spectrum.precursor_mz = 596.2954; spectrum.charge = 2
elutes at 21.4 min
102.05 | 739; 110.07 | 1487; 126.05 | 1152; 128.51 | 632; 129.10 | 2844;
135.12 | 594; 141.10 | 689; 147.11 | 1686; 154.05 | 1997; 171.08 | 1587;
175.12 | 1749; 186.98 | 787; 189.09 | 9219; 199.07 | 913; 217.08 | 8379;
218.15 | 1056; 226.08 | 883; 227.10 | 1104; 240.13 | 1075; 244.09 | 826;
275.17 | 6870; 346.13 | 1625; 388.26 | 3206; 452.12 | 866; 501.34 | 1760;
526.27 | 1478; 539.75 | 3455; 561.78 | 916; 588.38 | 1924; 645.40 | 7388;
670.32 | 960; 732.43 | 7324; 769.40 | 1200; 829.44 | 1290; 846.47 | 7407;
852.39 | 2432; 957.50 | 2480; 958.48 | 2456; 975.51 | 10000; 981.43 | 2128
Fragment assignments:
  102.05 immonium E
  129.10 y1-H2O
  147.11 y1
  189.09 a2
  199.07 b2-H2O
  217.08 b2
  218.15 y2
  226.08 EN-H2O internal
  244.09 EN internal
  275.17 y3
  346.13 b3
  388.26 y4
  501.34 y5
  588.38 y6
  645.40 y7
  732.43 y8
  829.44 y9-NH3
  846.47 y9
  957.50 y10-H2O
  958.48 y10-NH3
  975.51 y10
Call: SEENSGSLIGAK (prob. 99%)
Modified residues: none | Monoisotopic mass: 1190.5779 Da | Precursor mass error: -1.4 ppm | Share of listed intensity explained: 75% | Bond coverage: 10 of 11 | Source protein: Transmembrane protein (TGME49_293440, A0A125YRE1) | Observed mass: 1190.576 Da

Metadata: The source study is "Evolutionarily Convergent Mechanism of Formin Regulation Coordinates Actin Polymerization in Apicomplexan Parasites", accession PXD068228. organism=Toxoplasma gondii ME49. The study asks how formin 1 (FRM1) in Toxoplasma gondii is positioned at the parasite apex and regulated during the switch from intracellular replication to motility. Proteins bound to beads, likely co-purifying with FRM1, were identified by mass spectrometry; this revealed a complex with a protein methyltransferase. Recorded for this sample: strain: ME49; extract: in-gel tryptic digest. enzyme=trypsin. The mass spectrometer was Orbitrap Eclipse.